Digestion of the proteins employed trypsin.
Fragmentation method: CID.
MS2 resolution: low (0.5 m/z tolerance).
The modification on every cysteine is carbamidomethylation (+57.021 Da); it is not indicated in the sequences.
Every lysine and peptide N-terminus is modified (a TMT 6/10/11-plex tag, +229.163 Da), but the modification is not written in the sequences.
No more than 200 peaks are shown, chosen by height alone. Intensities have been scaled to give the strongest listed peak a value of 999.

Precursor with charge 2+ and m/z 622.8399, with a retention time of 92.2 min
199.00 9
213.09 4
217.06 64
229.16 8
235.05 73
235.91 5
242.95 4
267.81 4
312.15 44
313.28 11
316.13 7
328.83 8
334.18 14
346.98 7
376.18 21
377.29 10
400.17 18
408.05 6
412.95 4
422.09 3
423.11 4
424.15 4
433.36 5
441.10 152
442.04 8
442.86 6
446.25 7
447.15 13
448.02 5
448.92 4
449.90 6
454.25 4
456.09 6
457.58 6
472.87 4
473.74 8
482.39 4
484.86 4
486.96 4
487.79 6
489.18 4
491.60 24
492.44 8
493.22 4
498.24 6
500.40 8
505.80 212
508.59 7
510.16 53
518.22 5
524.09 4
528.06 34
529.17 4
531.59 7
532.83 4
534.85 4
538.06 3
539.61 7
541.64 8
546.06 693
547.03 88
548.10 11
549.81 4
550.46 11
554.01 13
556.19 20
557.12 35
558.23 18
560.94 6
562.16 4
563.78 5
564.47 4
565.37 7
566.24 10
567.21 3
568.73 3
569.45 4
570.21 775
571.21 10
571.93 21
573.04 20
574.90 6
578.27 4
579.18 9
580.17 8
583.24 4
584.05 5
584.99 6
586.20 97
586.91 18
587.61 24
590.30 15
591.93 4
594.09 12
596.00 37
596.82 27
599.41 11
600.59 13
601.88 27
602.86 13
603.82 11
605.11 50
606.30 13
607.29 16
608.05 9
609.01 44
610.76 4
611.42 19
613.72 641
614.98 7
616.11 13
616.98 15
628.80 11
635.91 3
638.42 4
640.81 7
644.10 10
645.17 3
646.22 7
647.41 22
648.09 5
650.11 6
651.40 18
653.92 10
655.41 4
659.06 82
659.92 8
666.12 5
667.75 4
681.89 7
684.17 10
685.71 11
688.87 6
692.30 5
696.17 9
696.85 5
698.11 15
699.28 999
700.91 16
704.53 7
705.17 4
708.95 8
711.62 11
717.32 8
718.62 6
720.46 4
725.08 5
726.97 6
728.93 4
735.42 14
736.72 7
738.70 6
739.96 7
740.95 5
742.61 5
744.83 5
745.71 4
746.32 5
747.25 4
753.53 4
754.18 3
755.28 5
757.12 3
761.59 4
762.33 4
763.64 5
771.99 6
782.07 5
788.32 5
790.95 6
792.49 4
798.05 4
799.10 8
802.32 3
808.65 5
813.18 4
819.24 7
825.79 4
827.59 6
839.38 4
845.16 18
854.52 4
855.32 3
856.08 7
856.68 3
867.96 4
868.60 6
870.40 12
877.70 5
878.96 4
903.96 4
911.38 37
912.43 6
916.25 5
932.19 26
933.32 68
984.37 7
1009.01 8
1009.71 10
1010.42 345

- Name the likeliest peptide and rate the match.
  VAWIPDVES
Assignment confidence: very strong

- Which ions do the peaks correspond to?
  217.06 y2-H2O, 235.05 y2, 528.06 y5-H2O, 529.17 y5-H2O iso1, 546.06 y5, 547.03 y5 iso1, 586.20 b3, 613.72 precursor-H2O++, 659.06 y6, 659.92 y6 iso1, 699.28 b4, 911.38 b6, 912.43 b6 iso1, 1010.42 b7

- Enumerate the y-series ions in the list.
  y2, y5 and y6.

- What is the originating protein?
  Secretogranin-2 (Scg2, Q03517), residues 483 to 491.

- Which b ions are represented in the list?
  b3, b4, b6 and b7.